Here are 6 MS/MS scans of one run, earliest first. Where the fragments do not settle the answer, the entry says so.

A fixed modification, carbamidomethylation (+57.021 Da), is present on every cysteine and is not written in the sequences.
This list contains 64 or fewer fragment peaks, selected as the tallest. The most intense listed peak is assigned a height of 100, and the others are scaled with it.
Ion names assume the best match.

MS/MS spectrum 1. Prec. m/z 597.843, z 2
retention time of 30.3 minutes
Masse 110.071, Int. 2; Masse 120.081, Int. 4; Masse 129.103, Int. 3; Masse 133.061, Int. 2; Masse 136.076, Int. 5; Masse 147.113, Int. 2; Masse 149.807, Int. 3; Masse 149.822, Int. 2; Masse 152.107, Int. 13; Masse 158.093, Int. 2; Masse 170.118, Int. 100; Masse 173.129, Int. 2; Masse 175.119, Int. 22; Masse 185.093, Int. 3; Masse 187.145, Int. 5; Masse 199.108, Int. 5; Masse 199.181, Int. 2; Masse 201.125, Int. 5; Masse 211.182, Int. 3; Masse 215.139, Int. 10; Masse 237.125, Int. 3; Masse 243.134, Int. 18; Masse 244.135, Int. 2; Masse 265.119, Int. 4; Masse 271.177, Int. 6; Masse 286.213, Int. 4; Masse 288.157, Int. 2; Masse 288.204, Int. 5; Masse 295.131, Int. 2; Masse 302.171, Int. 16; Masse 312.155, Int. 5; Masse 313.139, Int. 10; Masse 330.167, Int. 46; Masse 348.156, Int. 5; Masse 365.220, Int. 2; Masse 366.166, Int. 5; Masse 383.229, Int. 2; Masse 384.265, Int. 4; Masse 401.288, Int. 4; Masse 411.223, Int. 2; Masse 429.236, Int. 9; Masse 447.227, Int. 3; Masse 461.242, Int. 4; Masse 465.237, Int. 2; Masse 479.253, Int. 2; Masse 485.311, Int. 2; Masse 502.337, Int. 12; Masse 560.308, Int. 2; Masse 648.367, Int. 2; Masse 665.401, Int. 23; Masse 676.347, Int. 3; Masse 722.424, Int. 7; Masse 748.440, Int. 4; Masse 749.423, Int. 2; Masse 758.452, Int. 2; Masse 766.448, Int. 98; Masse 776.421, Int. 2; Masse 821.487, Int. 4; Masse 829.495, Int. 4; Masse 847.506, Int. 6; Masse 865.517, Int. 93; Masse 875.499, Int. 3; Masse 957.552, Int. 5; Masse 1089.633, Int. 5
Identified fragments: 766.448 y6; 865.517 y7; 330.167 b2; 665.401 y5; 175.119 y1; 302.171 a2; 502.337 y4; 313.139 b2-NH3; 215.139 internal-TL; 429.236 b3; 847.506 y7-H2O; 271.177 y2-NH3; 187.145 internal-TL-CO; 366.166 internal-TYT; 201.125 internal-VT; 312.155 b2-H2O; 288.204 y2; 348.156 internal-TYT-H2O; 136.076 imm. Y; 401.288 y3; 265.119 internal-TY; 748.440 y6-H2O; 384.265 y3-NH3; 237.125 internal-TY-CO; 158.093 y1-NH3; 749.423 y6-NH3; 411.223 b3-H2O; 465.237 internal-VTYT; 485.311 y4-NH3; 479.253 internal-TYTL; 173.129 internal-VT-CO
Leading candidate: DK(hib)VTYTLLR (prob. 0.90)
Molecular formula: C54H91N13O17
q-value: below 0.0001

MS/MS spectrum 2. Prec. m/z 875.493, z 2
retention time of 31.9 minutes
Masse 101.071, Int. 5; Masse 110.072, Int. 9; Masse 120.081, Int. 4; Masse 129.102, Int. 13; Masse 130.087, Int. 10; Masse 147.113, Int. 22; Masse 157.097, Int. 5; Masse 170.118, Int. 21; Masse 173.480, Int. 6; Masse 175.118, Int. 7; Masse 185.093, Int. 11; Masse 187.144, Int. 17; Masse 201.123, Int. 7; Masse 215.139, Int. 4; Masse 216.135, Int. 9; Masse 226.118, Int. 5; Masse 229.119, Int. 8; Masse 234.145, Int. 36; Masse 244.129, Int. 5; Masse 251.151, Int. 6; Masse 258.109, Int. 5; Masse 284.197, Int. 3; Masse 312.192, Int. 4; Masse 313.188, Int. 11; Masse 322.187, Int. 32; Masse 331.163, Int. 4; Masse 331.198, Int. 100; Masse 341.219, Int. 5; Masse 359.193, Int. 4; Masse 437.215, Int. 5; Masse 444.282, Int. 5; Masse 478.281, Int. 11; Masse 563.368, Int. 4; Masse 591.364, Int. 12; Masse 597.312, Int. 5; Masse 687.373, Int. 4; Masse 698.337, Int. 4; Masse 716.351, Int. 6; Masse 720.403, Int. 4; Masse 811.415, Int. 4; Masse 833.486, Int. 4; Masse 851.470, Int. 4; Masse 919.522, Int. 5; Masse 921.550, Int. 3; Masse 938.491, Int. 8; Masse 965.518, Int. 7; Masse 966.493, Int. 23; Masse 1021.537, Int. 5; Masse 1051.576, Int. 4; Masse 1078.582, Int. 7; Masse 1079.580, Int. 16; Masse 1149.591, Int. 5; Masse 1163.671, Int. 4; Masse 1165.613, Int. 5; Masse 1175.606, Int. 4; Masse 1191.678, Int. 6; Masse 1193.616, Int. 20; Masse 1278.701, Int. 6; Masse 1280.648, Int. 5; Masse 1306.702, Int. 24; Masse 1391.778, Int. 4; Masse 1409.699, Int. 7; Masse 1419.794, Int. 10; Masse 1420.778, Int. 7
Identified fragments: 331.198 y3; 234.145 y2; 1306.702 b11; 966.493 b8; 147.113 y1; 1193.616 b10; 1079.580 b9; 129.102 y1-H2O; 313.188 y3-H2O; 478.281 internal-LHIN; 185.093 internal-PS; 1419.794 b12; 130.087 y1-NH3; 216.135 y2-H2O; 110.072 imm. H; 938.491 a8; 229.119 b2; 201.123 a2; 1278.701 a11; 716.351 b6; 251.151 internal-LH; 444.282 y4; 157.097 internal-PS-CO; 341.219 internal-INL; 597.312 b10++; 698.337 b6-H2O; 811.415 b7-H2O; 1175.606 b10-H2O; 359.193 internal-SGK(hib); 1163.671 y10; 1051.576 a9; 921.550 y8
Leading candidate: LDSGK(hib)ELHINLIPSK (prob. 0.65)

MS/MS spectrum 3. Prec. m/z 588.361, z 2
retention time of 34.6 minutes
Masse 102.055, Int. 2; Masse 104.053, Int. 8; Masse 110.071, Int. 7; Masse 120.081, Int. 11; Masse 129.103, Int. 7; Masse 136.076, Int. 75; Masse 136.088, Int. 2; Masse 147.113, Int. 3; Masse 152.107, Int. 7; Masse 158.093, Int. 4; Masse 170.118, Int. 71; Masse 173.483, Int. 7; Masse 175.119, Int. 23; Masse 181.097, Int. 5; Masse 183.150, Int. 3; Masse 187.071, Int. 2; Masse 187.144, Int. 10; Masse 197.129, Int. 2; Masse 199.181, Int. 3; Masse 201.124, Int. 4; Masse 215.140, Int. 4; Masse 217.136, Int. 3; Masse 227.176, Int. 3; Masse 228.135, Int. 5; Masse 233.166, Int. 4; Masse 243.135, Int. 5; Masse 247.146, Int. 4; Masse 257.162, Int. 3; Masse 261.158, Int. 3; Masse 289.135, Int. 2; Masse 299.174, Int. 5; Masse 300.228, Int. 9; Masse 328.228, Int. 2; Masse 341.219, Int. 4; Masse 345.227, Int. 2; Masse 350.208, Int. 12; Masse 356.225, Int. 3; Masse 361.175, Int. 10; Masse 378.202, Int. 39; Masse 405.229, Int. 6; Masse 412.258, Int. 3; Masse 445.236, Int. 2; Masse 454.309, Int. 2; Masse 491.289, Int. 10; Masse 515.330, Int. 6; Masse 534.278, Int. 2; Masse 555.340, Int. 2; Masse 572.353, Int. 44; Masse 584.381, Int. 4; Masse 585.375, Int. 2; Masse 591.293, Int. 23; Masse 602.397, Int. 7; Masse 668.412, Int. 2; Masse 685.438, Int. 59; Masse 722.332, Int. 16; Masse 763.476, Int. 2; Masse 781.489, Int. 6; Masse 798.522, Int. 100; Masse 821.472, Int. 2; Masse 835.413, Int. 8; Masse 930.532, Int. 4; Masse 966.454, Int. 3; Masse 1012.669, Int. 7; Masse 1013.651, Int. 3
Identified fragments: 798.522 y8; 136.076 imm. Y; 685.438 y7; 572.353 y6; 378.202 b2; 175.119 y1; 350.208 a2; 361.175 b2-NH3; 491.289 b3; 1012.669 y9; 515.330 y5; 781.489 y8-NH3; 299.174 internal-GGLA; 228.135 internal-LGG; 158.093 y1-NH3; 341.219 internal-LLGG; 199.181 internal-LL-CO; 257.162 y2-NH3; 227.176 internal-LL; 345.227 y3; 668.412 y7-NH3
Leading candidate: YK(hib)LLGGLAVR (prob. 0.90)
Molecular formula: C55H94N14O14
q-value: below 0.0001

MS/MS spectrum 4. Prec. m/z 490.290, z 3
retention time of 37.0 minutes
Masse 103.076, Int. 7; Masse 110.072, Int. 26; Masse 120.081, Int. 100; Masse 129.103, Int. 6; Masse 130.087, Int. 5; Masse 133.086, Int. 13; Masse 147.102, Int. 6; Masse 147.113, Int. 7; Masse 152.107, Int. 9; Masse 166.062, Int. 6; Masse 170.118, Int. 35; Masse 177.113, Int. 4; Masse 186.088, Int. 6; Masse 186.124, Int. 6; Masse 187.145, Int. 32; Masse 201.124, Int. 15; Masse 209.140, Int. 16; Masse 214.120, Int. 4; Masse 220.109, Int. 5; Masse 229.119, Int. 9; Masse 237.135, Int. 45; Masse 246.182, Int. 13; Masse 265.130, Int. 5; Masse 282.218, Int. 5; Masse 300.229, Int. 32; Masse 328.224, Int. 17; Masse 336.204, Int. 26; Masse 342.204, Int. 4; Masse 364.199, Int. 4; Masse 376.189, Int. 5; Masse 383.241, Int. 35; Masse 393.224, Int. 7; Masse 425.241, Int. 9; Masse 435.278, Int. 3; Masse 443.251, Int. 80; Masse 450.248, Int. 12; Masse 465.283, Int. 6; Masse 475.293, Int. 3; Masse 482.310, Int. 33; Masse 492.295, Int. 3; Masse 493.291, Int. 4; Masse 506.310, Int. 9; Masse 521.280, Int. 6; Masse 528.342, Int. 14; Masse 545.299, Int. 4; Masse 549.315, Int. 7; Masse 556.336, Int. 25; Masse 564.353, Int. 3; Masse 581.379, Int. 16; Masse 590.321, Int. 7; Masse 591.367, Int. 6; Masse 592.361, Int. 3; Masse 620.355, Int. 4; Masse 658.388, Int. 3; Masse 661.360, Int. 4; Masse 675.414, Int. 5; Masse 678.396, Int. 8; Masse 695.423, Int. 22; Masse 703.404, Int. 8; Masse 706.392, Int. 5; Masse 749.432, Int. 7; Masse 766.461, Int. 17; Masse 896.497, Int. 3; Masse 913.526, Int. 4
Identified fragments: 120.081 imm. F; 443.251 b3; 237.135 internal-VH; 383.241 y3; 482.310 y4; 300.229 a2; 187.145 a1; 110.072 imm. H; 336.204 internal-VVH; 556.336 b4; 695.423 y6; 766.461 y7; 328.224 b2; 209.140 internal-VH-CO; 581.379 y5; 201.124 internal-LD-CO; 528.342 a4; 246.182 y2; 450.248 internal-NVVH; 229.119 internal-LD; 425.241 b3-H2O; 703.404 b5; 678.396 y6-NH3; 147.113 y1; 749.432 y7-NH3; 186.088 internal-AN; 186.124 internal-NV-CO; 129.103 y1-H2O; 465.283 y4-NH3; 376.189 internal-DLF; 130.087 y1-NH3; 675.414 a5; 913.526 y8; 214.120 internal-NV; 342.204 internal-LDL; 896.497 y8-NH3; 564.353 y5-NH3
Leading candidate: K(hib)LDLFANVVHVK (prob. 0.90)
Molecular formula: C69H113N17O18
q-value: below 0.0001

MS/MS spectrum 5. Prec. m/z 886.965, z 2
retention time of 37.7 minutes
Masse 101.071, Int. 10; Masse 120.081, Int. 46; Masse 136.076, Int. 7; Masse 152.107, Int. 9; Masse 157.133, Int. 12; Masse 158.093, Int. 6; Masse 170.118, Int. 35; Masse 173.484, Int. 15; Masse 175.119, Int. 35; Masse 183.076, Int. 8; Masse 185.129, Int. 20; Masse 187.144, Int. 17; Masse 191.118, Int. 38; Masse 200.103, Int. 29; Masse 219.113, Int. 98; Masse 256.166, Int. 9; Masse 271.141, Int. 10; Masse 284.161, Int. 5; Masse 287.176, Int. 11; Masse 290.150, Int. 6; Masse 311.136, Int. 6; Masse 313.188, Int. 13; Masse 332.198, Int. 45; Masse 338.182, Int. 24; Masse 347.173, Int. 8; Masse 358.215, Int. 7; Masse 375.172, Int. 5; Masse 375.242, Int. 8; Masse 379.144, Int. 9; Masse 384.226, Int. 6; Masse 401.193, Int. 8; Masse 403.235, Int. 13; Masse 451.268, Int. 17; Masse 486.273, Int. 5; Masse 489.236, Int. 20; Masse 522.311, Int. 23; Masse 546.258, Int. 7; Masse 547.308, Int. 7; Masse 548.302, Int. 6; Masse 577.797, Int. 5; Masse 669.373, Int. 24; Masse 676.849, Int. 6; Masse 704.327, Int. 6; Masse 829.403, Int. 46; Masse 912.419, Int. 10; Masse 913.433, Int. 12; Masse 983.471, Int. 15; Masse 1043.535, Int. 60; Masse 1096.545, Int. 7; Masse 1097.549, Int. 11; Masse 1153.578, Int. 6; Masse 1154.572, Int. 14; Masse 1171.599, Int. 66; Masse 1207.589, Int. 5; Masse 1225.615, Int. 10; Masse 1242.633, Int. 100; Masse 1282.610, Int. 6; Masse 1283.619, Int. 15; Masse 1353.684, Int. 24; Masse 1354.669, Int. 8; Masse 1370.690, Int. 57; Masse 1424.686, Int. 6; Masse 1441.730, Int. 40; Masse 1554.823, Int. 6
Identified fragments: 1242.633 y9; 219.113 b2; 1171.599 y8; 1043.535 y7; 1370.690 y10; 829.403 y6; 120.081 imm. F; 332.198 b3; 1441.730 y11; 191.118 a2; 175.119 y1; 200.103 internal-AQ; 669.373 y5; 338.182 y2; 185.129 internal-AL; 451.268 y3; 1154.572 y8-NH3; 313.188 internal-LAQ; 403.235 b4; 157.133 internal-AL-CO; 271.141 internal-AQA; 1225.615 y9-NH3; 101.071 imm. Q; 379.144 internal-CFA; 256.166 internal-ALA; 375.242 a4; 347.173 internal-K(hib)C-CO; 136.076 imm. Y; 158.093 y1-NH3; 1554.823 y12; 384.226 internal-ALAQ; 375.172 internal-K(hib)C
Leading candidate: FALAQAQK(hib)CFALYR (prob. 0.90)
Molecular formula: C82H125N21O21S
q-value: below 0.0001

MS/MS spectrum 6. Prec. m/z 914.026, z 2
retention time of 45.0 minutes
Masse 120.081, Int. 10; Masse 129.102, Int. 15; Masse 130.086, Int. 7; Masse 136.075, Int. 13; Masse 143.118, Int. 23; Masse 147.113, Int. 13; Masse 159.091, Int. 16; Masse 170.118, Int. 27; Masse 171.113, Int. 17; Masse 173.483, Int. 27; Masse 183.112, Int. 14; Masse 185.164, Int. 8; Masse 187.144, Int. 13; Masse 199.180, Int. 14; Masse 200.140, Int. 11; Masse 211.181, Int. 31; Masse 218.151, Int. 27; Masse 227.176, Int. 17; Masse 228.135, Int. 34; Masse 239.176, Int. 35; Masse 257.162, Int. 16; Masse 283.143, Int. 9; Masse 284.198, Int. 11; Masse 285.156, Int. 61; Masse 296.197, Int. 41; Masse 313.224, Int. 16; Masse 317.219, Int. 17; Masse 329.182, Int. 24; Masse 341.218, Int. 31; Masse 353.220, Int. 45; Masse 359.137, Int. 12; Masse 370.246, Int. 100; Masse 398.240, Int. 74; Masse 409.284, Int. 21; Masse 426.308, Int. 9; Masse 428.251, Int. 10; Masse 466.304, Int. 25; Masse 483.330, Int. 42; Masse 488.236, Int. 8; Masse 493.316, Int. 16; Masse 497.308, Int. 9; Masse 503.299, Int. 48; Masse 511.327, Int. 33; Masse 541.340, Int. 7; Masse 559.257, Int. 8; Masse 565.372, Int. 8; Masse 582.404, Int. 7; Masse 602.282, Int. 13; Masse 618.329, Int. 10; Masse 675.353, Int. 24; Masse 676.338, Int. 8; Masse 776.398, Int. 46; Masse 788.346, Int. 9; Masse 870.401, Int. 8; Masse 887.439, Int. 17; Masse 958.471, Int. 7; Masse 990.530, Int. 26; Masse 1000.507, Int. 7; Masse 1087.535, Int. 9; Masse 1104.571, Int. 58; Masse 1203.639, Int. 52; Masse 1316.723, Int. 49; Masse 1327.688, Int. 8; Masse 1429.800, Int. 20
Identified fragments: 370.246 a5; 398.240 b5; 285.156 b4; 1104.571 y9; 1203.639 y10; 1316.723 y11; 503.299 y4; 776.398 y7; 483.330 a6; 228.135 b3; 511.327 b6; 341.218 internal-LGGL; 218.151 y2; 990.530 y8; 329.182 internal-NK(hib); 675.353 y6; 143.118 a2; 1429.800 y12; 171.113 b2; 317.219 y3; 227.176 internal-LI; 493.316 b6-H2O; 257.162 a4; 159.091 imm. W; 129.102 y1-H2O; 199.180 internal-LI-CO; 147.113 y1; 359.137 internal-GDW; 284.198 internal-GLI; 200.140 a3; 428.251 internal-VNK(hib); 618.329 y5; 1087.535 y9-NH3; 488.236 internal-K(hib)TGD; 130.086 y1-NH3; 541.340 internal-LVNK(hib)
Leading candidate: GLGGLILVNK(hib)TGDWVAK (prob. 0.90)
Molecular formula: C84H139N21O24
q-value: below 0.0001

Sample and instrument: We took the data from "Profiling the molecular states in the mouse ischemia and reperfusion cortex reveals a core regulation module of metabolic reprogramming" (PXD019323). Derived from Mus musculus. The study examines how lactate accumulating during the ischemia stage of ischemic stroke affects brain injury through protein lysine lactylation. Label-free proteome and lactylproteome profiling compared mouse ischemic cortex from sham mice, mice after 6 h ischemia, and mice after 1.5 h ischemia plus 24 h reperfusion, with three replicates per group. Peptides were produced with trypsin as the protease. Which instrument and fragmentation? Q Exactive Plus and HCD.